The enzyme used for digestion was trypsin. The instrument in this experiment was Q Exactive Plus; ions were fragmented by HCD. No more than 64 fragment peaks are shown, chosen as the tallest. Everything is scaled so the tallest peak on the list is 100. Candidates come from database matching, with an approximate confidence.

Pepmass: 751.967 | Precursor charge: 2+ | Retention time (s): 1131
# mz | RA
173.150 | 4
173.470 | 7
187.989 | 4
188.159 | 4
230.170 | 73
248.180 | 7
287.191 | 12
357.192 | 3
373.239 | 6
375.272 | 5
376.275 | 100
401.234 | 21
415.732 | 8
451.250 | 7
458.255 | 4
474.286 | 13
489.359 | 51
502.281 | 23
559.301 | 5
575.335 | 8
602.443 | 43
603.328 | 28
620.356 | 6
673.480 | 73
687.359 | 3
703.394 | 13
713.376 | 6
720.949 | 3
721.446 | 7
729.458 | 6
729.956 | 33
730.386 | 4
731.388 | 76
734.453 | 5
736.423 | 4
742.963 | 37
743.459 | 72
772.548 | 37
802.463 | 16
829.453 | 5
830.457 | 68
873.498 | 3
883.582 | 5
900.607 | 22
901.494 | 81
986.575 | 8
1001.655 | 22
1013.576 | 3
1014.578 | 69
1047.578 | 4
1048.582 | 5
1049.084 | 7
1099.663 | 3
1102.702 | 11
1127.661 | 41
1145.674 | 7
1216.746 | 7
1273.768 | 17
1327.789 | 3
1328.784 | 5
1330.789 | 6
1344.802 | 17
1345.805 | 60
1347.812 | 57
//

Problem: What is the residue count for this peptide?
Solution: 10 residues.

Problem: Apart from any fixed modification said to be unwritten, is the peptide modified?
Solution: The answer is yes: a TMT 6/10/11-plex tag on the N-terminus and a TMT 6/10/11-plex tag on K10.

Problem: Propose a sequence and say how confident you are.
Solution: (tmt)-GNTTQVALIK(tmt)
Confidence in the match: 0.99

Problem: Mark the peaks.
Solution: 230.17 is cleaved tag | 287.19 is b1 | 373.24 is a2 | 376.28 is y1 | 401.23 is b2 | 474.29 is a3 | 489.36 is y2 | 502.28 is b3 | 575.34 is a4 | 602.44 is y3 | 603.33 is b4 | 673.48 is y4 | 703.39 is a5 | 713.38 is b5-H2O | 731.39 is b5 | 742.96 is prec-H2O^2 | 743.46 is prec-NH3^2 | 772.55 is y5 | 802.46 is a6 | 830.46 is b6 | 873.50 is a7 | 883.58 is y6-NH3 | 900.61 is y6 | 901.49 is b7 | 986.58 is a8 | 1001.66 is y7 | 1014.58 is b8 | 1099.66 is a9 | 1102.70 is y8 | 1127.66 is b9 | 1216.75 is y9

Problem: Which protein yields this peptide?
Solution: Putative 14-3-3 protein (CTHT_0054410, G0SBQ5, Chaetomium thermophilum), residues 52 to 61.

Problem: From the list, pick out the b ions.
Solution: b1, b2, b3, b4, b5, b6, b7, b8 and b9.

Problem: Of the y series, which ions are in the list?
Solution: y1, y2, y3, y4, y5, y6, y7, y8 and y9.